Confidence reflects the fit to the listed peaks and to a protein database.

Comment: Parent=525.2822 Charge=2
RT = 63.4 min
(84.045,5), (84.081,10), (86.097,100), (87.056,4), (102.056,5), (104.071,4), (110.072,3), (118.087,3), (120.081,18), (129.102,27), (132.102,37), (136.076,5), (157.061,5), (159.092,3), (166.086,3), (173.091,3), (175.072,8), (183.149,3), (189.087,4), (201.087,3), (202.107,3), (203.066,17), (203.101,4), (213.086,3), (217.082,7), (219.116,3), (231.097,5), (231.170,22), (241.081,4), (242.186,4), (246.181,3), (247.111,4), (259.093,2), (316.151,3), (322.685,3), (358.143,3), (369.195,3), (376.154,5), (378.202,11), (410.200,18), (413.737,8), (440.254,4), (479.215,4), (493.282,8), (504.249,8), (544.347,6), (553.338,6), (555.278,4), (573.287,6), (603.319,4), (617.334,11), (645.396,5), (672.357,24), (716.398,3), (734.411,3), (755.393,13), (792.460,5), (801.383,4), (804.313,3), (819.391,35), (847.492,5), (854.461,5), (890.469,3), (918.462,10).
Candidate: SDLKEVM[Oxidation]VL (confident)
Chemical formula: C45H80N10O16S
Calculated mass: 1048.5474 Da
Bonds covered: 6 of 8
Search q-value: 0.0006
Protein match: Gamma-interferon-inducible protein 16 (IFI16, Q16666)
Location: 575-583
Peaks accounted for: 86.097: immonium L/I, 132.102: y1, 819.391: b7, 672.357: b6, 231.170: y2, 410.200: b7^2, 203.066: b2, 755.393: b7-CH4SO, 378.202: y3, 918.462: b8, 84.081: immonium K-NH3, 175.072: a2, 493.282: precursor-CH4SO^2, 504.249: int. KEVM[Oxidation], 573.287: b5, 84.045: immonium E-H2O, 854.461: b8-CH4SO, 376.154: int. EVM[Oxidation], 847.492: y7, 102.056: immonium E, 247.111: int. VM[Oxidation], 242.186: int. LK, 555.278: b5-H2O, 801.383: b7-H2O, 734.411: y6, 358.143: int. EVM[Oxidation]-H2O, 219.116: int. VM[Oxidation]-CO, 716.398: y6-H2O, 316.151: b3, 890.469: a8

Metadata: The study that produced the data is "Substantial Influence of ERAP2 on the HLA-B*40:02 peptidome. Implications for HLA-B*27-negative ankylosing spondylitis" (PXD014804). The sample is from Homo sapiens. The sample: strain: HMy2.C1R transfected with HLA-B*40:02; material: B lymphoblastoid cells; extract: HLA class I-bound peptides (W6/32 immunoaffinity, acid elution). There was no protease digestion in this experiment. The peptide ions were fragmented by HCD; the mass spectrometer was Q Exactive.